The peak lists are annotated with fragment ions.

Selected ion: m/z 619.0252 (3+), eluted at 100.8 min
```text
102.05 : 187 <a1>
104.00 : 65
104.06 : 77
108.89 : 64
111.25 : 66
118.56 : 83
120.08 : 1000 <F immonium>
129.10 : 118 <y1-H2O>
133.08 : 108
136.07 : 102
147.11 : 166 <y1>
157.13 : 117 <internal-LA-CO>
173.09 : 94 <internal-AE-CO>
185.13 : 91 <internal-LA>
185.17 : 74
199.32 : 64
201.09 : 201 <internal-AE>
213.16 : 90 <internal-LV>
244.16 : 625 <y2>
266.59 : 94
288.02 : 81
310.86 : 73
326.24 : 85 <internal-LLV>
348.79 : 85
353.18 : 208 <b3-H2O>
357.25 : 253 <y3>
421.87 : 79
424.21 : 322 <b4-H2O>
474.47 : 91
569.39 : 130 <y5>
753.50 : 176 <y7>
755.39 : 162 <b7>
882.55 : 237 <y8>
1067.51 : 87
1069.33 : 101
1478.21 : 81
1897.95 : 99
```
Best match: EQLAIAEFAEALLVIPK (90%)
Modified residues: none | Molecular formula: C87H143N19O25 | Theoretical neutral mass: 1854.0503 Da | Error: +1.9 ppm | Intensity explained: 73% | Backbone bonds with an ion: 7 of 16 | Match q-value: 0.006 | Residues the ladder does not order: E1-E7, F8-A9, A11-L12, L13-V14

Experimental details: In terms of species, the sample is from Marchantia polymorpha. The study compares Marchantia polymorpha knock-down mutants of the FERONIA homolog (Mpfer-1) and the MARIS homolog (Mpmri-1) with wild-type Tak-1 and Tak-2 by transcriptomics and proteomics. It asks how these cell wall integrity components regulate defense and abscisic acid responses. The sample: run type: fraction series; material: thallus with rhizoids; pooled conditions: Tak-1, Tak-2, Mpfer-1, Mpmri-1; extract: strong cation exchange fractionation; fraction: SCX fraction 8. Proteins were subjected to digestion with trypsin. MS/MS on Q Exactive Plus, fragmentation by HCD.